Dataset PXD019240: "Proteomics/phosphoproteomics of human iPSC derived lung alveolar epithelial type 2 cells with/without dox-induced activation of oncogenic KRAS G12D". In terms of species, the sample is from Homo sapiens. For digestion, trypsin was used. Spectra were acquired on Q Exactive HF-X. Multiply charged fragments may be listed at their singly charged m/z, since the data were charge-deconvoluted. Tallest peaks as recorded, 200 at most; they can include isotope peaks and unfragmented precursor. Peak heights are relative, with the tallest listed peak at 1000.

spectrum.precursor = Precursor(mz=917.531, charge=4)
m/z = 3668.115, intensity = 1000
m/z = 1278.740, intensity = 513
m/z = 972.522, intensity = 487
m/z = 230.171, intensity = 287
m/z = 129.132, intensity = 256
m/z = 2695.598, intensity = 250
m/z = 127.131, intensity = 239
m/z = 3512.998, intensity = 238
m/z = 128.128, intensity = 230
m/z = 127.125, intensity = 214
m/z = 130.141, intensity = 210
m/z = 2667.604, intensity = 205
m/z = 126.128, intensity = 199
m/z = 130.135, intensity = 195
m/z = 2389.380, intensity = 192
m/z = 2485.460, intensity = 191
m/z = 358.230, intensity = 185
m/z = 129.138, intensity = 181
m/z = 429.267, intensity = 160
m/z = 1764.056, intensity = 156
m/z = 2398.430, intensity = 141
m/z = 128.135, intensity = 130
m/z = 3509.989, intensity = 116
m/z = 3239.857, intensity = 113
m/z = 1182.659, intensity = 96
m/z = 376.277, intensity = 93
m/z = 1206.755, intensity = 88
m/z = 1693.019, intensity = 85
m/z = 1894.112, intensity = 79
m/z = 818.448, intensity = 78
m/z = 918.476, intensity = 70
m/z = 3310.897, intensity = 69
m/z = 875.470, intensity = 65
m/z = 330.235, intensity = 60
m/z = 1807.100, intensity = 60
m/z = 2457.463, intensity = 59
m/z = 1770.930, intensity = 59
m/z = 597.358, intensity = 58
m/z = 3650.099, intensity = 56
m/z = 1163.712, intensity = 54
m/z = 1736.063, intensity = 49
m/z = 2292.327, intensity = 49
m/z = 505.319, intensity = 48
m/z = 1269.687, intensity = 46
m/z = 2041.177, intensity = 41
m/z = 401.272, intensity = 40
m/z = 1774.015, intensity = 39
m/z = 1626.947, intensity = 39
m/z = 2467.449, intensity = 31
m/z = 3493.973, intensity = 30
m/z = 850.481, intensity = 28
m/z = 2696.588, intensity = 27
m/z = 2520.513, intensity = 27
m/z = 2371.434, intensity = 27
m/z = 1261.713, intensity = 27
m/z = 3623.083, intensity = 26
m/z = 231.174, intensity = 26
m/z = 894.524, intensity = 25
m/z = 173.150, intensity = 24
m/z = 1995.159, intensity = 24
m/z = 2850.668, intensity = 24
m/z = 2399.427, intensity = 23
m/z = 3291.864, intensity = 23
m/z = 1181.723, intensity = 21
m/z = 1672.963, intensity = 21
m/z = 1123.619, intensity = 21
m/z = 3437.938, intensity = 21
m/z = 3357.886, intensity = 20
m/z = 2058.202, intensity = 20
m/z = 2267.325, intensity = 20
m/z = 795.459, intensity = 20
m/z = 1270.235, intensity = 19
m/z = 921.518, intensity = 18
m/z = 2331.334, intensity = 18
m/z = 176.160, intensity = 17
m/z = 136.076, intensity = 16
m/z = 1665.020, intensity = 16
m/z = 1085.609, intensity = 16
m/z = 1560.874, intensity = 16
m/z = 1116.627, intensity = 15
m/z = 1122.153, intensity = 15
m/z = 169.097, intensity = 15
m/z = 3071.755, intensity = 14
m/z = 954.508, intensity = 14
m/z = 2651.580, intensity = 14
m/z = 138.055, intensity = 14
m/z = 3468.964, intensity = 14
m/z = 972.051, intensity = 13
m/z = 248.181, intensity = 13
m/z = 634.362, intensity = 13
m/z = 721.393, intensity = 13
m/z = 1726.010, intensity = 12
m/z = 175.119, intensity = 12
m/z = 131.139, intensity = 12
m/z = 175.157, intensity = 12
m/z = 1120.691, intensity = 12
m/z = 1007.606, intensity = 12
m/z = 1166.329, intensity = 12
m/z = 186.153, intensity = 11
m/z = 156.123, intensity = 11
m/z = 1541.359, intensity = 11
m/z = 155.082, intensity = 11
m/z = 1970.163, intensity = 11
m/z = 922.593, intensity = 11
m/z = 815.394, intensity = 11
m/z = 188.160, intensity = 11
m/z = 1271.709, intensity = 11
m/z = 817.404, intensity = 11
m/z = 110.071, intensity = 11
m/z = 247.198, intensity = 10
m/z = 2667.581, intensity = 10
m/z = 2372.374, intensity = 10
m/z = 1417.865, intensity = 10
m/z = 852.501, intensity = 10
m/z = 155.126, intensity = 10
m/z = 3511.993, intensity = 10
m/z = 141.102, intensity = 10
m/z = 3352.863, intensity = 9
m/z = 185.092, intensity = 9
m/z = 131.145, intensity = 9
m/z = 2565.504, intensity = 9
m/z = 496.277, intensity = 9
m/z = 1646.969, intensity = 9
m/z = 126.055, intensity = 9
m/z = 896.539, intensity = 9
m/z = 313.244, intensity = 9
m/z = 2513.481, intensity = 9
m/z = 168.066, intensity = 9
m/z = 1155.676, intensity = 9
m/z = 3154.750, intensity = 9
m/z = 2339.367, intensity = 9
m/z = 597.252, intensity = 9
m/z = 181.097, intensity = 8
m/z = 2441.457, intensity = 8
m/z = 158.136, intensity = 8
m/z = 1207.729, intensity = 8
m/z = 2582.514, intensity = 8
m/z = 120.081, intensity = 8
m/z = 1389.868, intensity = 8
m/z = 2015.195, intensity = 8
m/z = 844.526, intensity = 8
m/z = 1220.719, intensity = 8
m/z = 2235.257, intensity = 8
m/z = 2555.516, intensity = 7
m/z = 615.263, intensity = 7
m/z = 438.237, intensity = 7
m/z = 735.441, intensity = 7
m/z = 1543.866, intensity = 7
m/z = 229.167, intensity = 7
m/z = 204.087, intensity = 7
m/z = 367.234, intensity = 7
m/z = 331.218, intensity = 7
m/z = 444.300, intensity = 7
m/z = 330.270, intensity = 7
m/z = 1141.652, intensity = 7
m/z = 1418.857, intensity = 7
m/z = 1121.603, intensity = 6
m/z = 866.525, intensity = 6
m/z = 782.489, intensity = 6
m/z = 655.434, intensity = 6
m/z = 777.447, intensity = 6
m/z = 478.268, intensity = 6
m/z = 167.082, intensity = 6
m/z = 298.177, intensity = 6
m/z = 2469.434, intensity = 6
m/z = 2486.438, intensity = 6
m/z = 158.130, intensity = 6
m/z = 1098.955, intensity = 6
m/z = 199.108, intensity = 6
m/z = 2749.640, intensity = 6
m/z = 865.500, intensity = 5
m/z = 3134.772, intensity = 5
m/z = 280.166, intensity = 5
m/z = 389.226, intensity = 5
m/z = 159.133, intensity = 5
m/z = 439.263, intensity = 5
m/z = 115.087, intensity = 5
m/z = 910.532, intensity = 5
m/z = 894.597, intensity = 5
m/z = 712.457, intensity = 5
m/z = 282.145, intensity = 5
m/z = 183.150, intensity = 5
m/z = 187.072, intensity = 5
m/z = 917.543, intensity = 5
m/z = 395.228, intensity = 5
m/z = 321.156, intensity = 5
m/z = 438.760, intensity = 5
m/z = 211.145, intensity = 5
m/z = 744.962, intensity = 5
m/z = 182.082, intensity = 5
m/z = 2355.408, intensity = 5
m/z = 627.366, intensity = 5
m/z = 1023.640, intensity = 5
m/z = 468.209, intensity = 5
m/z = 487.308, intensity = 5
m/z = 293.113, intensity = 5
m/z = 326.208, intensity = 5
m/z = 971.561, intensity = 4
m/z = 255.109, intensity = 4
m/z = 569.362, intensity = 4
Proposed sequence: (+229.16)-QAPAPTVIRDPPSITPAVK(+229.16)SPLPGPSEEK(+229.16)
How sure: almost certain, 99%
Modified residues: a TMT 6/10/11-plex tag on the N-terminus, a TMT 6/10/11-plex tag on K19 and a TMT 6/10/11-plex tag on K29
Molecular formula: C157[13C]12H279N38[15N]3O48
Share of listed intensity explained: 64%
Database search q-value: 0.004
Observed mass: 3666.095 Da
Residues the ladder does not order: P3-A4, P5-T6, P12-I14, P16-A17
Interpreted peaks:
126.128,tag reporter
127.125,tag reporter
127.131,tag reporter
128.128,tag reporter
128.135,tag reporter
129.132,tag reporter
129.138,tag reporter
130.135,tag reporter
130.141,tag reporter
131.139,tag reporter
131.145,tag reporter
141.102,AP-CO internal
155.082,PG internal
167.082,PS-H2O internal
169.097,AP internal
181.097,PT-H2O internal
183.150,PL-CO internal
185.092,PS internal
199.108,PT internal
211.145,PL internal
230.171,whole tag
231.174,whole tag isotope
280.166,PTV-H2O internal
282.145,PPS internal
298.177,PTV internal
330.235,a1
358.230,b1
376.277,y1
395.228,PPSI internal
401.272,a2
429.267,b2
438.237,y6^2
468.209,PGPSE internal
487.308,y2-H2O
496.277,PPSIT internal
505.319,y2
569.362,a4
597.252,PGPSEE internal
597.358,b4
634.362,y3
655.434,K(+229.16)SPL internal
712.457,PAVK(+229.16)S internal
721.393,y4
777.447,b6-H2O
795.459,b6
818.448,y5
875.470,y6
894.524,b7
954.508,y7-H2O
971.561,b17^2
972.522,y7
1007.606,b8
1085.609,y8
1163.712,b9
1182.659,y9
1261.713,b10-NH3
1269.687,y10
1278.740,b10
1626.947,y11
1672.963,b14
1726.010,y12
1774.015,b15
1894.112,y14
1995.159,y15
2041.177,b18
2292.327,y18
2372.374,y19-NH3
2389.380,y19
2398.430,b19
2399.427,b19 isotope
2457.463,a20
2467.449,b20-H2O
2485.460,b20
2565.504,b21-NH3
2582.514,b21
2667.604,a22
2695.598,b22
2696.588,b22 isotope
3291.864,b28